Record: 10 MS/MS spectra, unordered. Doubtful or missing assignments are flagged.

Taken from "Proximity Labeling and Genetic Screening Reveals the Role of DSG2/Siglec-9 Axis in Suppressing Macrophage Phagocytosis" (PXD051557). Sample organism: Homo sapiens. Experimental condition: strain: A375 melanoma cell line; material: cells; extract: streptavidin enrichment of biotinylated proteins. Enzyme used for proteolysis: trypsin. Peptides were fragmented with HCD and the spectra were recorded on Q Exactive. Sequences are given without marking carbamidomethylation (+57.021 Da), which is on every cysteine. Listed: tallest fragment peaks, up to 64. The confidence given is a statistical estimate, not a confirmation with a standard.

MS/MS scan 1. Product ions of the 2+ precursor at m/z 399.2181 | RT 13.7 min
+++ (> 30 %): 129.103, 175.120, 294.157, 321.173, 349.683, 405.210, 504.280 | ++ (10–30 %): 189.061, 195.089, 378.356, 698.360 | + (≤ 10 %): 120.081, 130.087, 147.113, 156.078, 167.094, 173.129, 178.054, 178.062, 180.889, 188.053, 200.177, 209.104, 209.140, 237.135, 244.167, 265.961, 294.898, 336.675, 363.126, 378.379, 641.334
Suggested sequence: VGHVTER (confidence 80%)
Peaks accounted for:
129.103,a2+
167.094,internal-GH-CO
175.120,y1+
195.089,internal-GH
209.140,internal-HV-CO
237.135,internal-HV
294.157,b3+
321.173,y5++
349.683,y6++
405.210,y3+
504.280,y4+
641.334,y5+
698.360,y6+

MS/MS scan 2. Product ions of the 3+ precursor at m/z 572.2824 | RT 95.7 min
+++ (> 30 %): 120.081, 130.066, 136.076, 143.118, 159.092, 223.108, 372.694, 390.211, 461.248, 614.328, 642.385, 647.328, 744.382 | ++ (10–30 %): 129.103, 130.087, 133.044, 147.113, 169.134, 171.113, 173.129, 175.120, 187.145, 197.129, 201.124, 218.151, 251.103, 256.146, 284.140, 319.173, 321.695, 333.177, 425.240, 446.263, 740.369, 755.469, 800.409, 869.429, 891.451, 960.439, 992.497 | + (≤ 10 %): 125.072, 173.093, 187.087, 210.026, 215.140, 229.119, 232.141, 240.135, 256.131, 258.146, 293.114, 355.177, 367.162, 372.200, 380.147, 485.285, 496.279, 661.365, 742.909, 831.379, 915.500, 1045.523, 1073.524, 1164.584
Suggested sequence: no confident match

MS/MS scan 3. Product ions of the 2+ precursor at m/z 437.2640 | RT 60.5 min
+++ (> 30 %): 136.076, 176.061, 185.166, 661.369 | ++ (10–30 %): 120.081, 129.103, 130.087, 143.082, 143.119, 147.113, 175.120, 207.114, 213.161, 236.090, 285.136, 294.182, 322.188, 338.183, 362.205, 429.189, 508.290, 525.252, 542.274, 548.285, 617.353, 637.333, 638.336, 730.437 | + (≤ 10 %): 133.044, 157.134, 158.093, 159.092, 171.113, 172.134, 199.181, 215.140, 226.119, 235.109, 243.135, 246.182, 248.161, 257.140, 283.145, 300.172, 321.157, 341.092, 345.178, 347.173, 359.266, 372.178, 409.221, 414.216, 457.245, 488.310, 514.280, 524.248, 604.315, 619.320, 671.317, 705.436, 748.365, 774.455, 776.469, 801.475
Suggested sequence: VIIWNTK (confidence 98%)
Precursor error: +1.7 ppm
Protein match: Myoferlin (MYOF, Q9NZM1)
Peaks accounted for:
129.103,y1-H2O+
130.087,y1-NH3+
147.113,y1+
159.092,W immonium
185.166,a2+
213.161,b2+
248.161,y2+
345.178,y3-NH3+
362.205,y3+
414.216,internal-IWN
548.285,y4+
661.369,y5+
774.455,y6+

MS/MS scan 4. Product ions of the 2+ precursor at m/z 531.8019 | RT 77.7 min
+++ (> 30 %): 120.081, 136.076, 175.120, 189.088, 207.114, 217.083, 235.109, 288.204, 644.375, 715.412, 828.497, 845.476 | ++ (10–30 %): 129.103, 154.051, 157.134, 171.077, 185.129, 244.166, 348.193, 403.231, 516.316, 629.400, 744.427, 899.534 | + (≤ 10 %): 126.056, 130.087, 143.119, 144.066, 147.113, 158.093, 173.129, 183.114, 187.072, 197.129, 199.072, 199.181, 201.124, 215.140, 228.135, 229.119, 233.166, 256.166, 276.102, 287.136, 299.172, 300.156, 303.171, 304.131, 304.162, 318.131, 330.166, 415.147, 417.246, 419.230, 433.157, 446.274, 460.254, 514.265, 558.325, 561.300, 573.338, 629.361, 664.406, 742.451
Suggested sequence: unknown

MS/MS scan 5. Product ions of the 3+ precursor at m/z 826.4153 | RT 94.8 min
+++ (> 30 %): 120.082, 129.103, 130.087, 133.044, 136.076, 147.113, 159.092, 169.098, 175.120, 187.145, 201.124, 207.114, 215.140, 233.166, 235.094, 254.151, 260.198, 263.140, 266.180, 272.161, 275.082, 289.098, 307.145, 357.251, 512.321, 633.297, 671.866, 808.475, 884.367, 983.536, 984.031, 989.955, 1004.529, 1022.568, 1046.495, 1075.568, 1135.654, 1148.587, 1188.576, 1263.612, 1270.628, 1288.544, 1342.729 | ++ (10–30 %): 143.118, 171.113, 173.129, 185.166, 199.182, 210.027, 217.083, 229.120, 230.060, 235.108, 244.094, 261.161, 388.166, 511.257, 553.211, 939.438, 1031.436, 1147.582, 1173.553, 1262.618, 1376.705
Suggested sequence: unknown

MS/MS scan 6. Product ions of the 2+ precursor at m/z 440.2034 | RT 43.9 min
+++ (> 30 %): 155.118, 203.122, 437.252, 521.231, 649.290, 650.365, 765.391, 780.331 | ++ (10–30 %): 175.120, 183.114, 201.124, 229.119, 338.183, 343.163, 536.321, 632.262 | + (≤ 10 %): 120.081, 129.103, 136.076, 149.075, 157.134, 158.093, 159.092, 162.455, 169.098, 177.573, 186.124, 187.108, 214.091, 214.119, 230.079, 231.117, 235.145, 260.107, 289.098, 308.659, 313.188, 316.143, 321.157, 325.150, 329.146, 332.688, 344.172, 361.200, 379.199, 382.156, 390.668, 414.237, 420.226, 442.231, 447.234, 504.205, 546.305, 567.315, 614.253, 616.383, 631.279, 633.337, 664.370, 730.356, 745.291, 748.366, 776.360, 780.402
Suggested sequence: unidentified

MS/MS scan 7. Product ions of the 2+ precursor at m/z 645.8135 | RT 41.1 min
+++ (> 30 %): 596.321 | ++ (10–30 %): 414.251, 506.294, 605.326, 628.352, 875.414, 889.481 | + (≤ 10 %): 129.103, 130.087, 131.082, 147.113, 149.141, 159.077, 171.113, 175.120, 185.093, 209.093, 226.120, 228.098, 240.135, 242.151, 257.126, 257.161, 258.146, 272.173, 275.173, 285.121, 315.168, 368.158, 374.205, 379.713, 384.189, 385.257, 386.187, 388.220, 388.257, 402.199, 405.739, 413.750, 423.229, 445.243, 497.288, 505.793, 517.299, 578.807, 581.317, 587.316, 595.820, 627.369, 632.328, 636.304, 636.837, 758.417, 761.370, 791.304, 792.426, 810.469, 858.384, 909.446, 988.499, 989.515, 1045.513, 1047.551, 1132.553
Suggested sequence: none found

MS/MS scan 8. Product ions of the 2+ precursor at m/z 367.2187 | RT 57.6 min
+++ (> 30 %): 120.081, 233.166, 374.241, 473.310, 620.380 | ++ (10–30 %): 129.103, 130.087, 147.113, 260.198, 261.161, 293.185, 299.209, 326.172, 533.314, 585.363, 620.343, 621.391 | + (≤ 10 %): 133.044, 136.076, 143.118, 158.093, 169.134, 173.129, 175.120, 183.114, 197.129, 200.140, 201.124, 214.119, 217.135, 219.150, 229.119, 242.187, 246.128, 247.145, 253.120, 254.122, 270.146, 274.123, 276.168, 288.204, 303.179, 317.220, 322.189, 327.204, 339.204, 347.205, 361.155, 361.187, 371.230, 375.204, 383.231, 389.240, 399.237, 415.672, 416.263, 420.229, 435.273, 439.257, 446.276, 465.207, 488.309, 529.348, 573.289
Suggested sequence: no reliable match

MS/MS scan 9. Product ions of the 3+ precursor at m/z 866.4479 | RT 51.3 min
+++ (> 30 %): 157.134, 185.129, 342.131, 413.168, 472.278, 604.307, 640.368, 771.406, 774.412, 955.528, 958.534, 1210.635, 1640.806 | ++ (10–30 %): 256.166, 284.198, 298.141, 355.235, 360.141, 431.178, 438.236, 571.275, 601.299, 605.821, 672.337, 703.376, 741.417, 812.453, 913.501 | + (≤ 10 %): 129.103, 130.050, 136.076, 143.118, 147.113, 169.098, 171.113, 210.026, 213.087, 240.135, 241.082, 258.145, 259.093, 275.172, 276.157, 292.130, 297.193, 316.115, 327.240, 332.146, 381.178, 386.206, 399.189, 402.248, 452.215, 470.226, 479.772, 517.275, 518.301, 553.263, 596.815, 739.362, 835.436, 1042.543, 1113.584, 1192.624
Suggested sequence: unassigned

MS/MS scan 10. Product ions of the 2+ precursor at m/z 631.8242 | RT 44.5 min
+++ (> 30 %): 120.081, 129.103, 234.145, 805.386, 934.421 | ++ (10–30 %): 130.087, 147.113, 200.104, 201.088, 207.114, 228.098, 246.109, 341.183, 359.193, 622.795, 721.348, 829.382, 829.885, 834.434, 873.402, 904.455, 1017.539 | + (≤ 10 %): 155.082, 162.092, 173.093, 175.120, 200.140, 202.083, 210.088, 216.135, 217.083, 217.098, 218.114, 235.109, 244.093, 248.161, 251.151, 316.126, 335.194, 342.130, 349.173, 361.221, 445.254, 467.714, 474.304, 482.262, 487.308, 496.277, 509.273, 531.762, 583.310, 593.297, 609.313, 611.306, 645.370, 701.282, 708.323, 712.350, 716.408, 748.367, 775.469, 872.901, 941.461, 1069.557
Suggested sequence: DGGSGNSTIIVSR (confidence 75%); or SNNIINETTTR (confidence 5%)
Different peptides fit this precursor.
Peaks accounted for (top candidate):
175.120,y1+
202.083,a3+
361.221,y3+
474.304,y4+
775.469,y7+